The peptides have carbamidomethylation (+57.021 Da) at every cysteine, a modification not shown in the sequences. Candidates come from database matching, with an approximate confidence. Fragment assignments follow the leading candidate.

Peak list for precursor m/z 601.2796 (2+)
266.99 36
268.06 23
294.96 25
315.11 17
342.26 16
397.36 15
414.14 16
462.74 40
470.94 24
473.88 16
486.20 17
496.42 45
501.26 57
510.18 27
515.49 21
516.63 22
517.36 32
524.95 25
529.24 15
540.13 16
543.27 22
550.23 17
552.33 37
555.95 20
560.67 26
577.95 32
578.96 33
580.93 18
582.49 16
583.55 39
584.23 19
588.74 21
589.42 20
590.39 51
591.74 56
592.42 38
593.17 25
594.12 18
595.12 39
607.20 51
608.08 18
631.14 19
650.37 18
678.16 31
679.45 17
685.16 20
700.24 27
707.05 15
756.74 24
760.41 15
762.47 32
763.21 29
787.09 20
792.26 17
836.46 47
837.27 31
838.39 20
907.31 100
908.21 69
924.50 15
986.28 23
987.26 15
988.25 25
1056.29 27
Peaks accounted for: 510.18 -> y4, 607.20 -> y5, 678.16 -> y6, 792.26 -> y7, 907.31 -> y8, 294.96 -> b2, 595.12 -> b5, 266.99 -> a2, 592.42 -> parent-H2O^2, 608.08 -> y5+i, 908.21 -> y8+i
What it could be: {"FFDNAPEYAK": "secure"}
Elemental formula: C57H76N12O17
Calculated monoisotopic mass: 1200.5451 Da
Precursor mass error: -0.4 ppm
Explained intensity: 25%
Order taken from the database: E7-K10

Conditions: Protease for the digest: trypsin. Which fragmentation method? CID. Fragment m/z values are accurate only to about 0.5.